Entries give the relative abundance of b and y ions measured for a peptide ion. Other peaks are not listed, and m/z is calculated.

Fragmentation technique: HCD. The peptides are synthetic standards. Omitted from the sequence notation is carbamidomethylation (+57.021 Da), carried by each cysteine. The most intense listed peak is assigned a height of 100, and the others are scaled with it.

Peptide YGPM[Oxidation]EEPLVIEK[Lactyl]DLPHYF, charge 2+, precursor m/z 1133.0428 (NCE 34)
221.092 | 6 (b2+); 318.145 | 21 (b3+)
329.150 | 7 (y2+); 465.180 | 17 (b4+)
466.208 | 35 (y3+); 563.261 | 100 (y4+)
594.223 | 9 (b5+); 676.345 | 17 (y5+)
723.265 | 19 (b6+); 791.372 | 13 (y6+)
933.402 | 5 (b8+); 991.488 | 21 (y7+)
1032.471 | 6 (b9+); 1120.531 | 19 (y8+)
1233.615 | 36 (y9+); 1332.683 | 15 (y10+)
1542.820 | 61 (y12+); 1671.863 | 9 (y13+)

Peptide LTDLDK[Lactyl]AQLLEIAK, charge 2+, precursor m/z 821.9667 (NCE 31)
147.113 | 35 (y1+); 215.139 | 48 (b2+)
218.150 | 62 (y2+); 330.166 | 100 (b3+)
331.234 | 42 (y3+); 415.219 | 1 (b7++)
443.250 | 13 (b4+); 460.277 | 51 (y4+)
479.248 | 4 (b8++); 535.790 | 1 (b9++)
543.332 | 7 (y9++); 558.277 | 16 (b5+)
573.361 | 43 (y5+); 592.332 | 1 (b10++)
600.845 | 2 (y10++); 656.853 | 1 (b11++)
657.387 | 4 (y11++); 686.445 | 34 (y6+)
713.395 | 3 (b12++); 748.914 | 1 (b13++)
758.393 | 12 (b6+); 765.425 | 3 (y13++)
814.503 | 37 (y7+); 829.430 | 11 (b7+)
885.540 | 87 (y8+); 957.489 | 5 (b8+)
1070.573 | 2 (b9+); 1085.656 | 10 (y9+)
1183.657 | 1 (b10+); 1200.683 | 7 (y10+)
1312.699 | 1 (b11+); 1313.767 | 1 (y11+)
1428.794 | 1 (y12+)

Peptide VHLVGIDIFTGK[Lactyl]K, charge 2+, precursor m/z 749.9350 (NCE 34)
147.113 | 10 (y1+); 237.135 | 100 (b2+)
347.229 | 9 (y2+); 350.219 | 78 (b3+)
404.250 | 15 (y3+); 449.287 | 7 (b4+)
505.298 | 24 (y4+); 506.309 | 6 (b5+)
619.393 | 3 (b6+); 652.366 | 18 (y5+)
700.401 | 9 (y12++); 734.420 | 3 (b7+)
765.451 | 13 (y6+); 847.504 | 3 (b8+)
880.477 | 15 (y7+); 993.562 | 6 (y8+)
994.572 | 5 (b9+); 1050.583 | 43 (y9+)
1149.651 | 50 (y10+); 1262.735 | 46 (y11+)

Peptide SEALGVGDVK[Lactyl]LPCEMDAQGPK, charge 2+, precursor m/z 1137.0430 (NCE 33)
147.113 | 8 (y1+); 217.082 | 58 (b2+)
244.166 | 12 (y2+); 288.119 | 100 (b3+)
301.187 | 29 (y3+); 401.203 | 15 (b4+)
429.246 | 30 (y4+); 458.225 | 28 (b5+)
500.283 | 69 (y5+); 557.293 | 16 (b6+)
615.310 | 29 (y6+); 729.341 | 11 (b8+)
746.350 | 22 (y7+); 828.410 | 9 (b9+)
875.393 | 19 (y8+); 1028.526 | 8 (b10+)
1716.793 | 13 (y15+); 1773.803 | 47 (b16+)

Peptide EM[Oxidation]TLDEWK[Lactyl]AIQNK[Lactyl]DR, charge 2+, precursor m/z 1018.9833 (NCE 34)
175.119 | 100 (y1+); 277.085 | 7 (b2+)
290.146 | 16 (y2+); 604.305 | 18 (y4+)
732.363 | 33 (y5+); 845.448 | 18 (y6+)
916.485 | 40 (y7+); 1116.601 | 19 (y8+)
1302.680 | 23 (y9+); 1431.723 | 9 (y10+)
1546.750 | 18 (y11+)

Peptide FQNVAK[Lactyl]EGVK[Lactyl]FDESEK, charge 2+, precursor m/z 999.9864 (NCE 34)
147.113 | 9 (y1+); 276.134 | 100 (b2+)
276.155 | 5 (y2+); 363.187 | 23 (y3+)
390.177 | 70 (b3+); 489.246 | 19 (b4+)
492.230 | 22 (y4+); 560.283 | 7 (b5+)
607.257 | 28 (y5+); 720.349 | 2 (y11++)
754.325 | 45 (y6+); 760.399 | 5 (b6+)
954.441 | 50 (y7+); 1053.510 | 8 (y8+)
1110.531 | 56 (y9+); 1239.574 | 46 (y10+)
1439.690 | 35 (y11+); 1510.727 | 43 (y12+)
1609.796 | 6 (y13+); 1723.817 | 9 (b14+)
1723.839 | 9 (y14+)

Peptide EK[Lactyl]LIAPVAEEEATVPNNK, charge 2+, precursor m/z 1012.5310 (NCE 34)
147.113 | 3 (y1+); 261.156 | 10 (y2+)
330.166 | 72 (b2+); 375.199 | 5 (y3+)
443.250 | 61 (b3+); 472.251 | 100 (y4+)
556.334 | 10 (b4+); 571.320 | 11 (y5+)
627.371 | 3 (b5+); 672.367 | 8 (y6+)
699.349 | 2 (y13++); 743.405 | 6 (y7+)
872.447 | 5 (y8+); 1001.490 | 5 (y9+)
1130.532 | 4 (y10+); 1201.570 | 6 (y11+)
1300.638 | 2 (y12+); 1397.691 | 27 (y13+)
1468.728 | 12 (y14+); 1581.812 | 4 (y15+)
1694.896 | 2 (y16+)

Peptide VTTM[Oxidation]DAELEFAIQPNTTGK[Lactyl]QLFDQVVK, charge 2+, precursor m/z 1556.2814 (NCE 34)
147.113 | 22 (y1+); 201.123 | 13 (b2+)
246.181 | 15 (y2+); 473.308 | 18 (y4+)
564.233 | 23 (b5+); 588.335 | 41 (y5+)
635.271 | 27 (b6+); 735.404 | 45 (y6+)
764.313 | 38 (b7+); 848.488 | 25 (y7+)
877.397 | 20 (b8+); 976.546 | 24 (y8+)
1006.440 | 23 (b9+); 1053.565 | 24 (y18++)
1224.545 | 22 (b11+); 1233.684 | 53 (y10+)
1334.731 | 20 (y11+); 1435.779 | 22 (y12+)
1646.875 | 100 (y14+)

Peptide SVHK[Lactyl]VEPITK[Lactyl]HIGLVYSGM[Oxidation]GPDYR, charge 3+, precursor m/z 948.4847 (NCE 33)
175.119 | 12 (y1+); 187.108 | 2 (b2+)
324.167 | 47 (b3+); 338.182 | 100 (y2+)
524.283 | 50 (b4+); 550.262 | 4 (y4+)
607.283 | 11 (y5+); 623.351 | 32 (b5+)
700.880 | 17 (b11++); 752.394 | 32 (b6+)
757.422 | 3 (b12++); 785.933 | 9 (b13++)
790.880 | 10 (y14++); 811.340 | 5 (y7+)
842.475 | 7 (b14++); 890.938 | 3 (y15++)
898.372 | 10 (y8+); 962.531 | 8 (b8+)
1045.568 | 5 (b18++); 1046.530 | 12 (y18++)
1061.436 | 24 (y9+); 1063.578 | 7 (b9+)
1111.052 | 3 (y19++); 1160.504 | 13 (y10+)
1260.644 | 5 (y21++); 1263.694 | 11 (b10+)
1273.588 | 3 (y11+); 1330.610 | 42 (y12+)
1443.694 | 17 (y13+); 1580.753 | 7 (y14+)

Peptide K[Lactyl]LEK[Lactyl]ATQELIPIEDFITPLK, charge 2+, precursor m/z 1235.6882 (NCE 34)
147.113 | 28 (y1+); 314.207 | 42 (b2+)
357.250 | 43 (y3+); 443.250 | 78 (b3+)
458.297 | 40 (y4+); 643.366 | 33 (b4+)
643.374 | 33 (y11++); 1172.656 | 100 (y10+)

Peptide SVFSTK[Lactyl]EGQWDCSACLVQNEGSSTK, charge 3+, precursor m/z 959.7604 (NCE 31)
147.113 | 32 (y1+); 187.108 | 47 (b2+)
248.160 | 11 (y2+); 334.176 | 22 (b3+)
335.193 | 31 (y3+); 421.208 | 10 (b4+)
422.225 | 25 (y4+); 475.233 | 4 (y9++)
479.246 | 56 (y5+); 522.256 | 3 (b5+)
531.775 | 1 (y10++); 608.289 | 17 (y6+)
611.791 | 7 (y11++); 722.332 | 100 (y7+)
850.390 | 79 (y8+); 851.415 | 49 (b7+)
908.436 | 5 (b8+); 949.458 | 89 (y9+)
1036.495 | 15 (b9+); 1062.543 | 35 (y10+)
1078.455 | 1 (y19++); 1078.475 | 1 (b18++)
1135.496 | 6 (b19++); 1178.513 | 3 (y20++)
1222.574 | 58 (y11+); 1337.601 | 6 (b11+)
1655.700 | 2 (y15+); 1928.815 | 1 (b16+)

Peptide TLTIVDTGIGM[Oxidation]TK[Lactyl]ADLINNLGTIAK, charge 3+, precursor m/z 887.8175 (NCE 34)
147.113 | 42 (y1+); 215.139 | 100 (b2+)
218.150 | 37 (y2+); 316.187 | 62 (b3+)
331.234 | 22 (y3+); 429.271 | 31 (b4+)
432.282 | 15 (y4+); 489.303 | 61 (y5+)
528.339 | 17 (b5+); 602.387 | 22 (y6+)
716.430 | 45 (y7+); 830.473 | 92 (y8+)
914.519 | 13 (b9+); 943.557 | 92 (y9+)
1056.641 | 31 (y10+); 1171.668 | 70 (y11+)
1242.705 | 57 (y12+)

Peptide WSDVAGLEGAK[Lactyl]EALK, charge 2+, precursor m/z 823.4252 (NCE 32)
147.113 | 23 (y1+); 260.197 | 11 (y2+)
274.119 | 42 (b2+); 331.234 | 17 (y3+)
389.146 | 98 (b3+); 460.277 | 14 (y4+)
488.214 | 18 (b4+); 544.303 | 2 (y10++)
559.251 | 12 (b5+); 616.273 | 3 (b6+)
658.312 | 11 (b12++); 660.393 | 21 (y5+)
729.357 | 9 (b7+); 730.386 | 1 (y14++)
731.430 | 6 (y6+); 750.372 | 2 (b14++)
788.451 | 59 (y7+); 858.399 | 4 (b8+)
917.494 | 55 (y8+); 986.458 | 4 (b10+)
1030.578 | 26 (y9+); 1087.599 | 81 (y10+)
1158.636 | 100 (y11+); 1257.705 | 12 (y12+)
1372.732 | 16 (y13+); 1459.764 | 19 (y14+)
1499.738 | 1 (b14+)